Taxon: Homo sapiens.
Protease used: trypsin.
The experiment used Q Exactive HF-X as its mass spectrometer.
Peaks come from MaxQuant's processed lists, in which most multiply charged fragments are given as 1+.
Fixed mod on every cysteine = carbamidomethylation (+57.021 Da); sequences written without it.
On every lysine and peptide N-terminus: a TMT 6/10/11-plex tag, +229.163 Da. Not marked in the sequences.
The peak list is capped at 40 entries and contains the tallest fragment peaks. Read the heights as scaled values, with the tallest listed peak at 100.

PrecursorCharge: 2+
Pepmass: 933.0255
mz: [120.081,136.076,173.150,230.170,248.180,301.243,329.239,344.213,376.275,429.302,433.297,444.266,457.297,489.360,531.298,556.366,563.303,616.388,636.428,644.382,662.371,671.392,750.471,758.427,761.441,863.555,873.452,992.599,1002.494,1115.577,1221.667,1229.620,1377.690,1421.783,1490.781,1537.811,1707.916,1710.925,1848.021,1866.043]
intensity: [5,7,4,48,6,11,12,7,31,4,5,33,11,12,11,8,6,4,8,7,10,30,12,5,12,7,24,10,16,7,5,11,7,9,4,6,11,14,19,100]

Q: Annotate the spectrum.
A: 376.275 is y1 | 489.360 is y2 | 636.428 is y3 | 750.471 is y4 | 863.555 is y5 | 992.599 is y6 | 1221.667 is y8 | 1421.783 is y10 | 329.239 is b1 | 444.266 is b2 | 531.298 is b3 | 644.382 is b4 | 758.427 is b5 | 873.452 is b6 | 1002.494 is b7 | 1115.577 is b8 | 1229.620 is b9 | 301.243 is a1 | 616.388 is a4 | 120.081 is imm. F | 230.170 is cleaved tag

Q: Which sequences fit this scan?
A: VDSLNDEINFLK
Assignment confidence: 99%

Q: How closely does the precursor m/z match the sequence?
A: Calculated m/z 933.0247 implies an error of +0.9 ppm.

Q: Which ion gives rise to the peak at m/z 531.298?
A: What appears at m/z 531.298 is b3, namely the first 3 residues (VDS), charge 1+.

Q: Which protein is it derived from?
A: Keratin, type II cytoskeletal 4 (KRT4, P19013), residues 262 to 273.